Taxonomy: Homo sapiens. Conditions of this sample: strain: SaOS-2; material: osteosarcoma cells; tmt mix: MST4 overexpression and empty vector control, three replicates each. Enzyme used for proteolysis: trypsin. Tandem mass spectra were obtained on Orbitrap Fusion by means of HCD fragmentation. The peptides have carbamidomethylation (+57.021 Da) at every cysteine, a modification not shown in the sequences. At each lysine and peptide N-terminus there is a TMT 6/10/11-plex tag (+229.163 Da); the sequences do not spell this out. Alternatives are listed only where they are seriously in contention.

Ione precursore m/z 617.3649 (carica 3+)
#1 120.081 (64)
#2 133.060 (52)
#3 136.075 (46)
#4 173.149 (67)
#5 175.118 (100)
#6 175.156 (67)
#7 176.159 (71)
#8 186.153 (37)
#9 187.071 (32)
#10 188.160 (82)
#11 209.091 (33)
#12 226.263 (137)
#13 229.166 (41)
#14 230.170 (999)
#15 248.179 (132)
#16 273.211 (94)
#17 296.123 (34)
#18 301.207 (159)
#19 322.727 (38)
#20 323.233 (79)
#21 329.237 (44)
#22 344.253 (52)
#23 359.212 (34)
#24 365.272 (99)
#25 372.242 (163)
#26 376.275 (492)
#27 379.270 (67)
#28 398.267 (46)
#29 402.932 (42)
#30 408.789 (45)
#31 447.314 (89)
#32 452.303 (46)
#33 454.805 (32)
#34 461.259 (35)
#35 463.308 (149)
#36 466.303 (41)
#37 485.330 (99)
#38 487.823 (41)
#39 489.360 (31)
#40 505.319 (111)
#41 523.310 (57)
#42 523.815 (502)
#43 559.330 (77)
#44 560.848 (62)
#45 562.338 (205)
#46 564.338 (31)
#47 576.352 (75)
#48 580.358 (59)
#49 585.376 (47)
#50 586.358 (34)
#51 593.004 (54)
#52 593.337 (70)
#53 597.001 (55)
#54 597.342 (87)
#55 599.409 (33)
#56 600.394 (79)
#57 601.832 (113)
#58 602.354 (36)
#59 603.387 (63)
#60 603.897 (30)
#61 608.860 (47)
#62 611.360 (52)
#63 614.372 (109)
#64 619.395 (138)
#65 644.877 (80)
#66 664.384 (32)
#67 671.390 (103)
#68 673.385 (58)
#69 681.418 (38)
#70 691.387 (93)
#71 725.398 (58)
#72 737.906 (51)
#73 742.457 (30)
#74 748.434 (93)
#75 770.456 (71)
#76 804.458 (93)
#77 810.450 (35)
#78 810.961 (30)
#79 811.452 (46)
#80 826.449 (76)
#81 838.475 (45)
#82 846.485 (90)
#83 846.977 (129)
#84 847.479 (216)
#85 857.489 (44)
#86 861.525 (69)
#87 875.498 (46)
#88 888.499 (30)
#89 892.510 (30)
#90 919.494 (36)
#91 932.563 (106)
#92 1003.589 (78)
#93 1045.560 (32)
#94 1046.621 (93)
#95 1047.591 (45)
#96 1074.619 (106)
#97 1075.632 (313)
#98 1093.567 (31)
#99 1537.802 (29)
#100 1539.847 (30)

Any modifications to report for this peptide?
Modifications to report: none.

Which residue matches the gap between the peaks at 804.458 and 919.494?
A residue mass of 115.027, that of aspartate (D), matches the observed gap of 115.036.

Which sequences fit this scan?
* KGLSSDLEGEK: high

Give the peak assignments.
230.170 = tag ion | 322.727 = b2(2+) | 376.275 = y1 | 379.270 = b3(2+) | 466.303 = b5(2+) | 505.319 = y2 | 523.815 = b6(2+) | 562.338 = y3 | 580.358 = b7(2+) | 611.360 = parent-H2O(3+) | 644.877 = b8(2+) | 664.384 = b9-H2O(2+) | 673.385 = b9(2+) | 691.387 = y4 | 737.906 = b10(2+) | 804.458 = y5 | 919.494 = y6 | 1046.621 = b6 | 1093.567 = y8

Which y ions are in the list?
y1, y2, y3, y4, y5, y6 and y8.

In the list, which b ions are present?
b2, b3, b5, b6, b7, b8, b9 and b10.

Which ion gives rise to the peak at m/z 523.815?
Peak at m/z 523.815, assigned b6(2+): the first 6 residues (KGLSSD), charge 2+.